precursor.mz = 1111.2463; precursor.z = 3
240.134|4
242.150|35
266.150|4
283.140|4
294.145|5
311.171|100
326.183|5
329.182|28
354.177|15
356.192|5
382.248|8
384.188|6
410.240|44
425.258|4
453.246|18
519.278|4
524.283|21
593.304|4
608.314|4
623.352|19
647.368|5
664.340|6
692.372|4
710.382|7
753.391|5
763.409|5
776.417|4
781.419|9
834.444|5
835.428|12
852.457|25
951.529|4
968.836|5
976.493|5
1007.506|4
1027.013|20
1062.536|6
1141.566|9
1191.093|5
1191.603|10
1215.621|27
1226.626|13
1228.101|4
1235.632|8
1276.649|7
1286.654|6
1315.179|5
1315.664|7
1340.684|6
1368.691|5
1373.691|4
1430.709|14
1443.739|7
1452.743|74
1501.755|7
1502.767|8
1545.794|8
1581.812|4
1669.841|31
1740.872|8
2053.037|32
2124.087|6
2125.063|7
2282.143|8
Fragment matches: 240.134 int(AAP), 242.150 b2, 283.140 int(PAGG), 311.171 b3-H2O, 329.182 b3, 354.177 int(PAGGA), 384.188 int(PGSAA), 410.240 b4-H2O, 453.246 int(PAGGAV), 519.278 y4, 608.314 y11^2+, 647.368 y5, 692.372 b8-H2O, 710.382 b8, 763.409 b9-H2O, 776.417 y6, 781.419 b9, 835.428 y17^2+, 951.529 b11, 976.493 y8, 1027.013 y22^2+, 1062.536 y23^2+, 1141.566 y25^2+, 1191.093 y26^2+, 1191.603 y26^2+ M+1, 1215.621 y11, 1226.626 y27^2+, 1286.654 y12, 1368.691 y31^2+, 1373.691 y13, 1430.709 y14, 1443.739 y33-H2O^2+, 1452.743 y33^2+, 1501.755 y15, 1502.767 y15 M+1, 1545.794 y35^2+, 1669.841 y17, 1740.872 y18, 2053.037 y22, 2282.143 y25
Likeliest peptide: (cam)-LASVPAGGAVAVSAAPGSAAPAAGSAPAAAEEKKDEK (uncertain)

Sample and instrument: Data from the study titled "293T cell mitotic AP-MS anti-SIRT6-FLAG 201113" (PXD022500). The sample was sourced from Homo sapiens. The sample: strain: HEK293T; material: cells; treatment: paclitaxel (mitotic arrest); time: mitosis; medium: DMEM with 10% fetal bovine serum; extract: anti-FLAG immunoprecipitation, in-gel digest. Proteins were subjected to digestion with trypsin. Fragmentation by HCD; spectra measured on Q Exactive HF.